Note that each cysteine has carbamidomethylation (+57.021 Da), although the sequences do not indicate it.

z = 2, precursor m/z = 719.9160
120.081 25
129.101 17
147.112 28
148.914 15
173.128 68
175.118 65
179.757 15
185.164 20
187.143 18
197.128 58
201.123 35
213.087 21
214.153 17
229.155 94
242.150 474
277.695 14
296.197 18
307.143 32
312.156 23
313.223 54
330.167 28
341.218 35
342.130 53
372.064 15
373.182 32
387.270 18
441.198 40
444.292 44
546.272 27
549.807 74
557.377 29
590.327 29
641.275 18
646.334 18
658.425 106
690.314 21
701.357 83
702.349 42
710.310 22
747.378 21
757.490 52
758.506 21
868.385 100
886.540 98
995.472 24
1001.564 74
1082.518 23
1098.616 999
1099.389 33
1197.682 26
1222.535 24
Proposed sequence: GALVPDEVTIGIVR
Certainty: near certain
Modified residues: none
Molecular formula: C64H111N17O20
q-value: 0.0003
Order not shown by the fragments: G1-L3, I12-V13
Matched peaks:
1098.62 y10
242.15 b3
658.43 y6
886.54 y8
549.81 y10(2+)
1001.56 y9
173.13 int VT-CO
175.12 y1
197.13 int VP
313.22 a4
342.13 int PDE
757.49 y7
444.29 y4
441.20 int VPDE
201.12 int VT
341.22 b4
557.38 y5
330.17 int EVT
1197.68 y11
312.16 int VPD
213.09 int PD
387.27 y3
214.15 a3

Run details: Proteolytic enzyme: trypsin. Fragmentation was carried out by HCD, with Q Exactive HF as the instrument.